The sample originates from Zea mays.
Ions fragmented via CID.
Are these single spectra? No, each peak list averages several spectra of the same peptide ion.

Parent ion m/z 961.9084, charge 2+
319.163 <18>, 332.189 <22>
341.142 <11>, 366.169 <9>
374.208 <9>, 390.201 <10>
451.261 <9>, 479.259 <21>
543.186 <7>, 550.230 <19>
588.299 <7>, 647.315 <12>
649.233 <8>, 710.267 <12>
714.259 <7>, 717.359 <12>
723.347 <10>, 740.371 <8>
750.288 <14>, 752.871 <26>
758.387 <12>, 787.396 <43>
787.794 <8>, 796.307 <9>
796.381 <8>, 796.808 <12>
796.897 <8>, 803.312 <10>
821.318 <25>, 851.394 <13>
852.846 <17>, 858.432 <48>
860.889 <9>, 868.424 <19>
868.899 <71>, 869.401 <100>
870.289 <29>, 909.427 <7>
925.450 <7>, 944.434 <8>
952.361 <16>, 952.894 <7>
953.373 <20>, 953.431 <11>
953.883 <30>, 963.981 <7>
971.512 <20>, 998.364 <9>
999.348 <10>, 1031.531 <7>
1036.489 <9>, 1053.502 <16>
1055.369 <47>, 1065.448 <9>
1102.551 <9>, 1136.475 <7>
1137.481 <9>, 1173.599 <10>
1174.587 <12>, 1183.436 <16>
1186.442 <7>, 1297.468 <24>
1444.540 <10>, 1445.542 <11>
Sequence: FALFFNQGQC[+57.0215]C[+57.0215]C[+57.0215]AGSR 99%
Matched intensity: 44% | Bond coverage: 12 of 15 | Residues whose order the peaks leave open: F1-A2, G14-R16
Explained peaks:
319.163 <18> "y3", 332.189 <22> "b3"
341.142 <11> "n/a", 366.169 <9> "n/a"
374.208 <9> "n/a", 390.201 <10> "y4"
451.261 <9> "a4", 479.259 <21> "b4"
543.186 <7> "n/a", 550.230 <19> "y5"
588.299 <7> "n/a", 647.315 <12> "n/a"
649.233 <8> "y11²⁺", 710.267 <12> "y6"
714.259 <7> "y12-NH3²⁺", 717.359 <12> "n/a"
723.347 <10> "b6-NH3", 740.371 <8> "b6"
750.288 <14> "n/a", 752.871 <26> "n/a"
758.387 <12> "n/a", 787.396 <43> "n/a"
787.794 <8> "y13-NH3²⁺", 796.307 <9> "y13²⁺"
796.381 <8> "n/a", 796.808 <12> "y13²⁺ M+1"
796.897 <8> "n/a", 803.312 <10> "n/a"
821.318 <25> "n/a", 851.394 <13> "b7-NH3"
852.846 <17> "y14²⁺", 858.432 <48> "n/a"
860.889 <9> "n/a", 868.424 <19> "b7"
868.899 <71> "n/a", 869.401 <100> "n/a"
870.289 <29> "y7", 909.427 <7> "n/a"
925.450 <7> "b8", 944.434 <8> "n/a"
952.361 <16> "n/a", 952.894 <7> "precursor-H2O²⁺"
953.373 <20> "precursor-NH3²⁺", 953.431 <11> "n/a"
953.883 <30> "precursor-NH3²⁺ M+1", 963.981 <7> "n/a"
971.512 <20> "n/a", 998.364 <9> "y8"
999.348 <10> "n/a", 1031.531 <7> "n/a"
1036.489 <9> "b9-NH3", 1053.502 <16> "b9"
1055.369 <47> "y9", 1065.448 <9> "n/a"
1102.551 <9> "n/a", 1136.475 <7> "n/a"
1137.481 <9> "n/a", 1173.599 <10> "n/a"
1174.587 <12> "n/a", 1183.436 <16> "y10"
1186.442 <7> "n/a", 1297.468 <24> "y11"
1444.540 <10> "y12", 1445.542 <11> "y12 M+1"